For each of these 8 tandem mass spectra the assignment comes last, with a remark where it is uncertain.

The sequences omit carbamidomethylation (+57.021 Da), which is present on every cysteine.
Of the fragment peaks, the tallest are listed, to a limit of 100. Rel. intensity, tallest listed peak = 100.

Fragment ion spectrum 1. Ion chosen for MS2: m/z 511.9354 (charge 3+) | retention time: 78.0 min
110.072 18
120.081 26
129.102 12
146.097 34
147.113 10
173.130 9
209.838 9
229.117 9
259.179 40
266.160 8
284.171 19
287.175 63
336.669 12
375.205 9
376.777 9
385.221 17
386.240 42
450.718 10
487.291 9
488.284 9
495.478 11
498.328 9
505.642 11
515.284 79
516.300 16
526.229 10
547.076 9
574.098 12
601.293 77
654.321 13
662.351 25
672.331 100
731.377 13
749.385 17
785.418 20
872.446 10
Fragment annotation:
imm H 110.07
imm F 120.08
y1-H2O 129.10
y1 147.11
internal VE 229.12
a2 259.18
y2-H2O 266.16
y2 284.17
b2 287.18
y6++ 336.67
y3 385.22
b3 386.24
a4 487.29
b4 515.28
y5 601.29
y6-H2O 654.32
b5 662.35
y6 672.33
b6-H2O 731.38
b6 749.39
y7 785.42
y8 872.45
Best match: [Delta:H(2)C(2)]-IFVEFSIASETHK 0.90
Calculated monoisotopic mass: 1532.7875 Da
Error: -2.0 ppm
Share of listed intensity explained: 79%
Taxon: Homo sapiens

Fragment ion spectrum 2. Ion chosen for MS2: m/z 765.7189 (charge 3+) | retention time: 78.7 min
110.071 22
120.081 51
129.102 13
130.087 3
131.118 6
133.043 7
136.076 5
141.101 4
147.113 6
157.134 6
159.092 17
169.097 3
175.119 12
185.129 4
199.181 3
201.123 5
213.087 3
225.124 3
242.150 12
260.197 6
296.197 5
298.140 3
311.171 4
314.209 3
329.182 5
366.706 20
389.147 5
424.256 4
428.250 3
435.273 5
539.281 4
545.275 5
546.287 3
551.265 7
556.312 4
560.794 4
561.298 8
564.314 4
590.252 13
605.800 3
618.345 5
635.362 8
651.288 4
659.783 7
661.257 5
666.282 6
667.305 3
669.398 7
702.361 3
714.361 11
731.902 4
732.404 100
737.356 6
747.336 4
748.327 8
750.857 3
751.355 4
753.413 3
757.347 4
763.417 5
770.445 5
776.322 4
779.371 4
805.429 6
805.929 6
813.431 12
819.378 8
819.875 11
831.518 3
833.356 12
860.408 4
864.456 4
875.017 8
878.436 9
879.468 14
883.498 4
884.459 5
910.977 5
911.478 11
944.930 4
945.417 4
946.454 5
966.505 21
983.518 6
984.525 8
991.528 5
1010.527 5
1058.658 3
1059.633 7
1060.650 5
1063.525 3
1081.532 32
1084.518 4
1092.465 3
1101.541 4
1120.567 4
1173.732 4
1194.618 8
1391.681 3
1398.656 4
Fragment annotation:
imm F 120.08
imm C(cam) 133.04
internal PA-CO 141.10
internal PA 169.10
y1 175.12
internal SL 201.12
b2-NH3 225.12
b2 242.15
internal PAE 298.14
b3-H2O 311.17
b3 329.18
y6++ 366.71
internal CLD 389.15
b4-H2O 424.26
internal SLNL 428.25
y3 435.27
b5-NH3 539.28
b5 556.31
y4 564.31
b6 669.40
y6 732.40
b7-NH3 753.41
b7 770.45
y7 879.47
y8 966.51
y9-H2O 1063.53
y9 1081.53
b10-NH3 1084.52
b10 1101.54
y10 1194.62
Best match: LQSLNLTGNCLDSFPAELFR 0.99
Elemental formula: C101H159N27O32S
Calculated monoisotopic mass: 2294.1365 Da
Error: -0.7 ppm
Share of listed intensity explained: 46%
Taxon: Homo sapiens

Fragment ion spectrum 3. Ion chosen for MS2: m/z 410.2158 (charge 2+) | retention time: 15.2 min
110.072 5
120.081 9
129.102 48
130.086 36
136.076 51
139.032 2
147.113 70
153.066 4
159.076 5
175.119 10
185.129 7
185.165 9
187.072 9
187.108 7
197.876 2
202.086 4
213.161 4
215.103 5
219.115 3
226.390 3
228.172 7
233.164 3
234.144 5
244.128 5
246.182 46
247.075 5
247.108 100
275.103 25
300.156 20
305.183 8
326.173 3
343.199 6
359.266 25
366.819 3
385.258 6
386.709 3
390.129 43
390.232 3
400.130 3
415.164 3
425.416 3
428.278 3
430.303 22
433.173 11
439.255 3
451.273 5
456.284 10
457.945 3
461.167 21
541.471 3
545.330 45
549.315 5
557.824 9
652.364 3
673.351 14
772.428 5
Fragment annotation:
y1-H2O 129.10
y1-NH3 130.09
imm Y 136.08
y1 147.11
internal DA-CO 159.08
internal AL 185.13
internal LV-CO 185.17
internal DA 187.07
internal LV 213.16
y2-H2O 228.17
y2 246.18
a2 247.11
b2 275.10
internal DAL 300.16
y3 359.27
b3 390.13
y4 430.30
a4 433.17
b4 461.17
y5 545.33
Best match: [Glu->pyro-Glu]-EYDALVK 0.75

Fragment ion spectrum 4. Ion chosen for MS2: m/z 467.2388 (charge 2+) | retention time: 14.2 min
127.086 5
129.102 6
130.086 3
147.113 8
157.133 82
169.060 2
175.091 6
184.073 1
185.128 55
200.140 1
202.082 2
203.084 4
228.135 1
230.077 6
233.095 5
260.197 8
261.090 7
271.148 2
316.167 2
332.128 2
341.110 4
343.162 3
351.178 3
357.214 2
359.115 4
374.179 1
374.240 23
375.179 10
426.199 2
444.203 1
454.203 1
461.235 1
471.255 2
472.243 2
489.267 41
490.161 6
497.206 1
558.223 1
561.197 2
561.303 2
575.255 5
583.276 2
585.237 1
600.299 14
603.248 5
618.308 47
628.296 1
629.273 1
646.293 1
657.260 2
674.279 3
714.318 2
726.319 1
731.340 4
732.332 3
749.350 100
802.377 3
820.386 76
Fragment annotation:
y1-H2O 129.10
y1-NH3 130.09
y1 147.11
a2 157.13
internal AM-CO 175.09
b2 185.13
internal NI-CO 200.14
internal N[Deamidated]N-CO 202.08
internal AM 203.08
internal NI 228.14
internal N[Deamidated]N 230.08
internal ME-CO 233.10
y2 260.20
internal ME 261.09
b3 316.17
internal AME 332.13
internal N[Deamidated]NI 343.16
y3-NH3 357.21
y3 374.24
y6++ 375.18
y4-H2O 471.26
y4-NH3 472.24
y4 489.27
internal MEN[Deamidated]N 490.16
y5-H2O 600.30
y5 618.31
b6-NH3 657.26
b6 674.28
y6-H2O 731.34
y6 749.35
y7-H2O 802.38
y7 820.39
Best match: LAMEN[Deamidated]NIK 0.98
Elemental formula: C39H68N10O14S
Calculated monoisotopic mass: 932.4637 Da
Error: -0.7 ppm
Share of listed intensity explained: 90%
Taxon: Homo sapiens

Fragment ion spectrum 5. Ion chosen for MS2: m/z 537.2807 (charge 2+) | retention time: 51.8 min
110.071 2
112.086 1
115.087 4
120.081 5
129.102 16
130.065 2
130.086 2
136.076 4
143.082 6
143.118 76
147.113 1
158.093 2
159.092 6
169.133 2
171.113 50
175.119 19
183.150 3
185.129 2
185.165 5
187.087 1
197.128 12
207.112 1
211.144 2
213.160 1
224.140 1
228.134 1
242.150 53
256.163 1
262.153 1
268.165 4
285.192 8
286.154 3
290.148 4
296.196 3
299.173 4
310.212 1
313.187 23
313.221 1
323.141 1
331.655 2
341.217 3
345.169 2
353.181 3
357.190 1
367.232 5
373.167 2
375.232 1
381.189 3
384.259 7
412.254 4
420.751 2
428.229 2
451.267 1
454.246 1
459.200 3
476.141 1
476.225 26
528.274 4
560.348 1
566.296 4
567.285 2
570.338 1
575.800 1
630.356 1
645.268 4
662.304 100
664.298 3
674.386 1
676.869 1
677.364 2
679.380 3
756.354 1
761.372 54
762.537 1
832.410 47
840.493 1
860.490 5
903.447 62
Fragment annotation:
imm R-NH3 112.09
internal AA-CO 115.09
internal AA 143.08
a2 143.12
y1-NH3 158.09
imm W 159.09
b2 171.11
y1 175.12
internal LA 185.13
b3-H2O 224.14
b3 242.15
internal LAA 256.16
a4 285.19
internal VW 286.15
y2 290.15
b4 313.19
y4-NH3++ 323.14
y4++ 331.66
internal WW-CO 345.17
internal AVW 357.19
internal WW 373.17
y5++ 381.19
a5 384.26
b5 412.25
internal AAVW 428.23
y3-NH3 459.20
y3 476.23
prec-H2O++ 528.27
y4 662.30
y5 761.37
y6 832.41
y7 903.45
Best match: GLAAVWWDR 0.99
Elemental formula: C51H72N14O12
Calculated monoisotopic mass: 1072.5454 Da
Error: +1.3 ppm
Share of listed intensity explained: 82%
Taxon: Homo sapiens

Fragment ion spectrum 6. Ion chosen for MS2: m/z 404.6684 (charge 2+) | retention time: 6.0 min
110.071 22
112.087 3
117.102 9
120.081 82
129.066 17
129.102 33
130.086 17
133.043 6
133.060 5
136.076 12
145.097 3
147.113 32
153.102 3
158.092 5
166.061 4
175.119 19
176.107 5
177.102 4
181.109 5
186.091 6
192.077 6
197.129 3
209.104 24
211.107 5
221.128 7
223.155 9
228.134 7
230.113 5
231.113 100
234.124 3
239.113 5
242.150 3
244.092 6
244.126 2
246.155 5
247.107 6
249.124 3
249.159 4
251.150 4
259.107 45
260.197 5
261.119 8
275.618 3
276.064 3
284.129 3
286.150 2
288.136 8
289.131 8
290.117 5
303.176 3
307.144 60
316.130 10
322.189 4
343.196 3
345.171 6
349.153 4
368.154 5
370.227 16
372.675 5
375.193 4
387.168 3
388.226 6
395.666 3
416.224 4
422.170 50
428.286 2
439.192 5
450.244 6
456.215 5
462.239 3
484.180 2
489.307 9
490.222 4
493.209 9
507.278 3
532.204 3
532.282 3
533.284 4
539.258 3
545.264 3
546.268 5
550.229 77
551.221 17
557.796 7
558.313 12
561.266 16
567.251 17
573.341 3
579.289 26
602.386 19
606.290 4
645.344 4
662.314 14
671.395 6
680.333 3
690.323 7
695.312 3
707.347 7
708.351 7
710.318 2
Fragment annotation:
imm F 120.08
internal GA 129.07
y1-H2O 129.10
y1-NH3 130.09
imm C(cam) 133.04
y1 147.11
a2 231.11
internal GAD 244.09
y4++ 247.11
b2 259.11
y5++ 275.62
internal DC 276.06
a3 288.14
y2-H2O 289.13
y2-NH3 290.12
y2 307.14
b3 316.13
y6++ 349.15
b4 387.17
prec-H2O++ 395.67
y3 422.17
b5-H2O 484.18
y4 493.21
y5 550.23
Best match: [Glu->pyro-Glu]-EFGADCK 0.90
Elemental formula: C34H49N9O12S
Calculated monoisotopic mass: 807.3221 Da
Error: +0.1 ppm
Share of listed intensity explained: 54%
Taxon: Homo sapiens

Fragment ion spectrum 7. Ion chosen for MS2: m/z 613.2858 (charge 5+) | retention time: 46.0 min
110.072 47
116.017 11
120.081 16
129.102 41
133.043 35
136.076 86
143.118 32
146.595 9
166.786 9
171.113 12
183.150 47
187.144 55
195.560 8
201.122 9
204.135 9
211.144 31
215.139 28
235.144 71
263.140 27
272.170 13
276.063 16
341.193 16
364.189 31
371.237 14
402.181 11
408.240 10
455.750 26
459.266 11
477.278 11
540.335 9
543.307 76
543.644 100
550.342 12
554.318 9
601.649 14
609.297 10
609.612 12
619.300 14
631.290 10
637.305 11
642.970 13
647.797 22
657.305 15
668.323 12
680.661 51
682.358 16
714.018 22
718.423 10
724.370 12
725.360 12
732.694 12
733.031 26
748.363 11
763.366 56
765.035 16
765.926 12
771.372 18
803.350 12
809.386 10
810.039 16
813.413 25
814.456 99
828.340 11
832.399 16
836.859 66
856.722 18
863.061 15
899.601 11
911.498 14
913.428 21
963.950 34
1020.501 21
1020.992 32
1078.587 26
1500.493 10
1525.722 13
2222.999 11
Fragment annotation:
imm H 110.07
y1-H2O 129.10
imm C(cam) 133.04
imm Y 136.08
y2 204.14
a2 235.14
b2 263.14
y3 341.19
b3 364.19
internal TYH 402.18
b4-H2O 459.27
b4 477.28
y15+++ 609.30
b5-H2O 619.30
b5 637.31
y16+++ 642.97
y17+++ 680.66
y6 682.36
y19+++ 732.69
y19+++ isotope 733.03
y13++ 763.37
y21+++ 809.39
y7 813.41
y15++ 913.43
y16++ 963.95
y17++ 1020.50
y13 1525.72
Best match: YVTLCDN[Deamidated]GVLTYHPSLHDYMQNVHGK 0.85
Elemental formula: C135H200N36O42S2
Calculated monoisotopic mass: 3061.4062 Da
Error: -4.4 ppm
Share of listed intensity explained: 40%
Taxon: Homo sapiens

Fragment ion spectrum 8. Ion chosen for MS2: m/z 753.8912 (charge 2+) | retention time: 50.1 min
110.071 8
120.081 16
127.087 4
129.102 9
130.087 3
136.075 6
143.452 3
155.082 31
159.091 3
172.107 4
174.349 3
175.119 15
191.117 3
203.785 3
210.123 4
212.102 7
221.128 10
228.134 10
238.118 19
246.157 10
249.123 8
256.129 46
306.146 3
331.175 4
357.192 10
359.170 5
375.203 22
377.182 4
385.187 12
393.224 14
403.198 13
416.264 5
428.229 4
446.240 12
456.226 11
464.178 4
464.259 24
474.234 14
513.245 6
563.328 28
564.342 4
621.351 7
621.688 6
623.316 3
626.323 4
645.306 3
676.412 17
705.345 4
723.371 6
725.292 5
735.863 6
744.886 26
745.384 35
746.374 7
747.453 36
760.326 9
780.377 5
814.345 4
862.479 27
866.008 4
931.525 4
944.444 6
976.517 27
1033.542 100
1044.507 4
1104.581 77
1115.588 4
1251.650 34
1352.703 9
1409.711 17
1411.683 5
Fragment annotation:
imm F 120.08
a2 127.09
b2 155.08
y1 175.12
internal TF-CO 221.13
a3 228.13
b3-H2O 238.12
y2 246.16
internal TF 249.12
b3 256.13
internal GTF 306.15
a4 375.20
internal GTFA 377.18
b4-H2O 385.19
y3 393.22
b4 403.20
a5 446.24
b5-H2O 456.23
y4 464.26
b5 474.23
b6-H2O 513.25
y5 563.33
y12++ 626.32
b7 645.31
y6 676.41
prec-H2O++ 744.89
prec-NH3++ 745.38
y7 747.45
b8 760.33
b9-NH3 814.35
y8 862.48
b10 944.44
y9 976.52
y10 1033.54
y11 1104.58
y12 1251.65
y13 1352.70
y14 1409.71
Best match: PGTFAGNDAIVAFAR 0.99
Elemental formula: C68H103N19O20
Calculated monoisotopic mass: 1505.7627 Da
Error: +3.4 ppm
Share of listed intensity explained: 83%
Taxon: Homo sapiens

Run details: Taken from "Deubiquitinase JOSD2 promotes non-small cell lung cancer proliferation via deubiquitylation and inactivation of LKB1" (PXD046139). This one is from Homo sapiens. Enzyme: trypsin. Spectra were recorded on Q Exactive Plus using HCD fragmentation.